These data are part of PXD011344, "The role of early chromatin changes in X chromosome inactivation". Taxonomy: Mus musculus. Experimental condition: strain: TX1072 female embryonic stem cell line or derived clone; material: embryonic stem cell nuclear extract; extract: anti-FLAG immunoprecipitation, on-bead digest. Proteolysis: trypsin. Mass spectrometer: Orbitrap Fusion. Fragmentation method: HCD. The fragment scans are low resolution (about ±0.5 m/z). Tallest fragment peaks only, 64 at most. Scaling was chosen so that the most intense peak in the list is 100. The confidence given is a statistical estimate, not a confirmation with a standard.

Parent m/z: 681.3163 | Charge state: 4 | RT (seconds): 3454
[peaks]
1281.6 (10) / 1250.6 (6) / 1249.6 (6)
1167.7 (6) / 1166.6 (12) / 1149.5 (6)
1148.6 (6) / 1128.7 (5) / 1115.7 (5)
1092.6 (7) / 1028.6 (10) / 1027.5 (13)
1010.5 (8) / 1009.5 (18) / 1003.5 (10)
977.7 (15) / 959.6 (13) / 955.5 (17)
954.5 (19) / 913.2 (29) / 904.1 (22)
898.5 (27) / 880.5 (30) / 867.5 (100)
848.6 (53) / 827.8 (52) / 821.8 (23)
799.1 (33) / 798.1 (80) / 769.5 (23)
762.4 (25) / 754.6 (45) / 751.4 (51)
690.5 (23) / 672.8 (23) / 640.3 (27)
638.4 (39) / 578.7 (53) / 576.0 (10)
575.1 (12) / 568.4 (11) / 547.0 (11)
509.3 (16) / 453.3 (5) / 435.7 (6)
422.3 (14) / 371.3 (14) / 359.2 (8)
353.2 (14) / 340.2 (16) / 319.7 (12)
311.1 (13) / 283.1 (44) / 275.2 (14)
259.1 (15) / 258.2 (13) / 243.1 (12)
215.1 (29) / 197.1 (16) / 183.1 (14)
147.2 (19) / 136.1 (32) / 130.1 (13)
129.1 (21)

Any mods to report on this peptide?
No modifications to list.

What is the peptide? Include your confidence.
ELQRELEETSEETGHWQSMFQK (99%)

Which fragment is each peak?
[(147.2, "y1"), (275.2, "y2"), (422.3, "y3"), (640.3, "y5"), (954.5, "y7"), (1148.6, "y9"), (575.1, "y9^2"), (1249.6, "y10"), (754.6, "y12^2"), (798.1, "y13^2"), (848.6, "y14^2"), (913.2, "y15^2"), (977.7, "y16^2"), (827.8, "y20^3"), (243.1, "b2"), (371.3, "b3"), (769.5, "b6"), (898.5, "b7"), (1027.5, "b8"), (1128.7, "b9"), (672.8, "b11^2"), (129.1, "y1-18"), (258.2, "y2-17"), (904.1, "y15-18^2"), (353.2, "b3-18"), (509.3, "b4-18"), (638.4, "b5-18"), (880.5, "b7-18"), (1009.5, "b8-18"), (215.1, "a2"), (751.4, "b6-18 or y6-17"), (1028.6, "b8 13C")]

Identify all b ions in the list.
b2, b3, b6, b7, b8, b9 and b11.

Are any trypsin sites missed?
Yes, 1: after R4.

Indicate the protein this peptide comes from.
Cingulin (Cgn, P59242), residues 544 to 565.

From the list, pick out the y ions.
y1, y2, y3, y5, y7, y9, y10, y12, y13, y14, y15, y16 and y20.